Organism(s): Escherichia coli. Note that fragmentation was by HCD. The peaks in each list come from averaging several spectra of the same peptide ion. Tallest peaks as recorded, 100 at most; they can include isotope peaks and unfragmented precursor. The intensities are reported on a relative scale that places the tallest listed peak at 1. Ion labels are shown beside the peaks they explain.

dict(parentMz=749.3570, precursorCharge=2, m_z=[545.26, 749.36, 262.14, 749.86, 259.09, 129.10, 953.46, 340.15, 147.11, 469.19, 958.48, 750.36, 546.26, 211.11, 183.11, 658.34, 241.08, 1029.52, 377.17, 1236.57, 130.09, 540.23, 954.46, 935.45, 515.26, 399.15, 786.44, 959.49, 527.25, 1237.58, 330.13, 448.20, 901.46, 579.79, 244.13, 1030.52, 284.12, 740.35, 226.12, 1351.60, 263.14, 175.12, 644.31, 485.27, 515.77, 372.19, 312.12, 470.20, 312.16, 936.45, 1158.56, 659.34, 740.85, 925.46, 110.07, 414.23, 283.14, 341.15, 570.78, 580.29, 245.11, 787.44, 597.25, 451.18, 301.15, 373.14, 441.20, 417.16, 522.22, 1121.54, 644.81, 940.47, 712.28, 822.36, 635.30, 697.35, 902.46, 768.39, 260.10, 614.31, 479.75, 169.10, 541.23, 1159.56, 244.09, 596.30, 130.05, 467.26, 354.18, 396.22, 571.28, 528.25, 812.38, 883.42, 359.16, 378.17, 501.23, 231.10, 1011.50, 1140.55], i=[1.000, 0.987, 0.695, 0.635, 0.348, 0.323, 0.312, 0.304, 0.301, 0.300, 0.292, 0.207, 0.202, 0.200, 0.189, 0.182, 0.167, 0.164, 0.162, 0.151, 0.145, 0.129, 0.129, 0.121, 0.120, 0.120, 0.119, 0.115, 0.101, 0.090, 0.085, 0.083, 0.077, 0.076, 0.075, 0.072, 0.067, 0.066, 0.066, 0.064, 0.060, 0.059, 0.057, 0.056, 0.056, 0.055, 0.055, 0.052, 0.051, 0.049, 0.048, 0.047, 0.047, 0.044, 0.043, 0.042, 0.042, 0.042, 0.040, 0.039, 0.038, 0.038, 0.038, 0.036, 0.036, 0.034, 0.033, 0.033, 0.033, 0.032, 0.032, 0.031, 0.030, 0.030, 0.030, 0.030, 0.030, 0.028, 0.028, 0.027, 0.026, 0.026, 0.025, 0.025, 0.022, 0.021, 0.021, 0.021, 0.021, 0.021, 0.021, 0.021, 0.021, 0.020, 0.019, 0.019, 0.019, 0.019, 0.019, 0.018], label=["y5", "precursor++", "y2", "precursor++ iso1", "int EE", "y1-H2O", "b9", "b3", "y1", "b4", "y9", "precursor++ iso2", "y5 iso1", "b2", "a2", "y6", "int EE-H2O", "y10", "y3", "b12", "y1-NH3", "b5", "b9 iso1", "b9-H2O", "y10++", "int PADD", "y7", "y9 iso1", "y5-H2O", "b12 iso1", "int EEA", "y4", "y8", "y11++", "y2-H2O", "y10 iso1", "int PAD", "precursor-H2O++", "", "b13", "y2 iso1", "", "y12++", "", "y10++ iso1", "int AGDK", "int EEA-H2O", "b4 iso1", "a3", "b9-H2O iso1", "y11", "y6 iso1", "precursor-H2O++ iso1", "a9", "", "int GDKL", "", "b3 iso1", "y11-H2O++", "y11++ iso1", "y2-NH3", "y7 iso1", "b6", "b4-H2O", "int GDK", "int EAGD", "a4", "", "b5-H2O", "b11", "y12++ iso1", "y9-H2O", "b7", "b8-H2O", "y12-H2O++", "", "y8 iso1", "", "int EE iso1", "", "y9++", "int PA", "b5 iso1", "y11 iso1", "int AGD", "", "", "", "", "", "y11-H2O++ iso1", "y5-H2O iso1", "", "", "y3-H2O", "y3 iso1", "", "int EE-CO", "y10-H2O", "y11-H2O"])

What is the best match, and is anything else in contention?
Q[Gln->pyro-Glu]VEEAGDKLPADDK (very strong, 99%)

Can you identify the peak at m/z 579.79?
The ion y11++ accounts for m/z 579.79: the last 11 residues (EAGDKLPADDK), charge 2+.